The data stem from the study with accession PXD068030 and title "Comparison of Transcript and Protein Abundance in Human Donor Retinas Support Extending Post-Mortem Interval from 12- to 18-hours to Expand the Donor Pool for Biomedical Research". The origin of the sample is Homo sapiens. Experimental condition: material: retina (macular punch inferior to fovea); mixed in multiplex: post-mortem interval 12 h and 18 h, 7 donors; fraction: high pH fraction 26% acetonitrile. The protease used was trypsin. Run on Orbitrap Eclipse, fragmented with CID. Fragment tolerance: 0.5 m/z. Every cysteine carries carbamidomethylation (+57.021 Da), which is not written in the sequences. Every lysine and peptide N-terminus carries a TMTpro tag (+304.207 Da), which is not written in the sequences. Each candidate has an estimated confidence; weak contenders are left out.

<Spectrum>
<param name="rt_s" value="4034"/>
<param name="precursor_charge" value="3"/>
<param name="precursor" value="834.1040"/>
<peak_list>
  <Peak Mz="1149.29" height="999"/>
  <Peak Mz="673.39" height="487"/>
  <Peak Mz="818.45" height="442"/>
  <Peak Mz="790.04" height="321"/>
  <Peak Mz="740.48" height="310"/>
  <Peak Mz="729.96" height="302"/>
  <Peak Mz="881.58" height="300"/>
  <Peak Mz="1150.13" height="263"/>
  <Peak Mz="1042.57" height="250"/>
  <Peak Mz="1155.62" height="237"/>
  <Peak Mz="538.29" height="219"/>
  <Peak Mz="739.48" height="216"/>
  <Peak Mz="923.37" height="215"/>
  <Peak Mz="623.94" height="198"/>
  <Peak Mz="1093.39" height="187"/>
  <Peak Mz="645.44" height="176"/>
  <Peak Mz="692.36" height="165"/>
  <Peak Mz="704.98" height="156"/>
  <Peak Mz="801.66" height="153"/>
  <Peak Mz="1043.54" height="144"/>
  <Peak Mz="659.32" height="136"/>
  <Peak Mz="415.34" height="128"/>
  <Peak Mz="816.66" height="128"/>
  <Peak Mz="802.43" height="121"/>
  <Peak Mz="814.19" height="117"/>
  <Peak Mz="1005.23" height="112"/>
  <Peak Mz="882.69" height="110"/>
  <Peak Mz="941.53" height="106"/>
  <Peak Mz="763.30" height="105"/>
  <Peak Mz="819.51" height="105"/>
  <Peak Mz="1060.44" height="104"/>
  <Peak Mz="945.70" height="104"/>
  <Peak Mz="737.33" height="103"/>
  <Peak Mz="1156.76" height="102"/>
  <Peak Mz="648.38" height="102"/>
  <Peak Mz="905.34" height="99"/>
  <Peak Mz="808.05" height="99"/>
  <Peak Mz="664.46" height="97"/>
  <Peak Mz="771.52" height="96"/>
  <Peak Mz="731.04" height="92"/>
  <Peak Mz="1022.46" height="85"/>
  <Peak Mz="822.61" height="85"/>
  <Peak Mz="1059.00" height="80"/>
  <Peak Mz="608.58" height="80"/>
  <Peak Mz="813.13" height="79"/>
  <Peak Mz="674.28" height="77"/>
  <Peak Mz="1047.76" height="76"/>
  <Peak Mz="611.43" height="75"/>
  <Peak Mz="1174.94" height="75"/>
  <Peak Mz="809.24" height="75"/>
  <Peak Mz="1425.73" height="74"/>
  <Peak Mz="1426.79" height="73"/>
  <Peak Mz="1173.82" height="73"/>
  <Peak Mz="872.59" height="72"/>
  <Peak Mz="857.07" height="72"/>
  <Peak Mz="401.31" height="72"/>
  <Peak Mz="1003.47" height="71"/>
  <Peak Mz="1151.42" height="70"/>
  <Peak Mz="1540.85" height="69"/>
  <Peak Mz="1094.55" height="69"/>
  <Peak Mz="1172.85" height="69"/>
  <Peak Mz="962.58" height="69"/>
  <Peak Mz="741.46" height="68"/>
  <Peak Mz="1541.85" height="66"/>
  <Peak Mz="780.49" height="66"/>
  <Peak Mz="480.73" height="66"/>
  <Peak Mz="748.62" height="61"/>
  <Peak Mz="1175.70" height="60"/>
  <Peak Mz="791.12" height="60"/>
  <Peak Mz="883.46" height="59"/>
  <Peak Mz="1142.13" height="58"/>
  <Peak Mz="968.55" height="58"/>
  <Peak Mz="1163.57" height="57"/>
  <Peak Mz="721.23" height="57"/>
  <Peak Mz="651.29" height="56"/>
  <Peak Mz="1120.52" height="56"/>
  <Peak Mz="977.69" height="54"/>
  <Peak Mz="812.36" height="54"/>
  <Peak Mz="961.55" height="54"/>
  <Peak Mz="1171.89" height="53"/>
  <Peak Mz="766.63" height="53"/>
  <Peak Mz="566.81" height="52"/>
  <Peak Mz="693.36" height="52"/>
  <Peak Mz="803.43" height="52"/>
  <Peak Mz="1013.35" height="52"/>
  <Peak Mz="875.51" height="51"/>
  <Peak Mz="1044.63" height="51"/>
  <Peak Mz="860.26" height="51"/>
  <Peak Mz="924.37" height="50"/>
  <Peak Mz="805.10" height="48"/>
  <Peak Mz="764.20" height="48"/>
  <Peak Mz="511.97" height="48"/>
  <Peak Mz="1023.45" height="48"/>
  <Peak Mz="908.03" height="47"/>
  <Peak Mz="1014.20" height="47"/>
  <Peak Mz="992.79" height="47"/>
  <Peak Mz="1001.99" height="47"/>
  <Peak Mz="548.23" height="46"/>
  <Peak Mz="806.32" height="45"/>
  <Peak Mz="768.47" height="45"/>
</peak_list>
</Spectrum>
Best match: CNLHMN(deam)GNVITSDQPILLR - very strong
Modifications: deamidation on N6; Elemental formula: C100[13C]7H179N29[15N]2O33S2; Calculated mass: 2499.2899 Da; Explained intensity: 33%; Backbone bonds with an ion: 13 of 18; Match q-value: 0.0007
Ion assignments:
401.31: y(3)
611.43: y(5)
739.48: y(6)
941.53: y(8)
1042.57: y(9)
1155.62: y(10)
1425.73: y(13)
1540.85: y(14)
905.34: y(16)++
961.55: y(17)++
692.36: b(3)
415.34: b(4)++
538.29: b(6)++
623.94: b(8)++
673.39: b(9)++
729.96: b(10)++
780.49: b(11)++
881.58: b(13)++
945.70: b(14)++
1163.57: b(18)++
812.36: b(4)-NH3
664.46: a(3) or b(9)-H2O++
693.36: b(3) M+1
1043.54: y(9) M+1
1156.76: y(10) M+1
1426.79: y(13) M+1
1541.85: y(14) M+1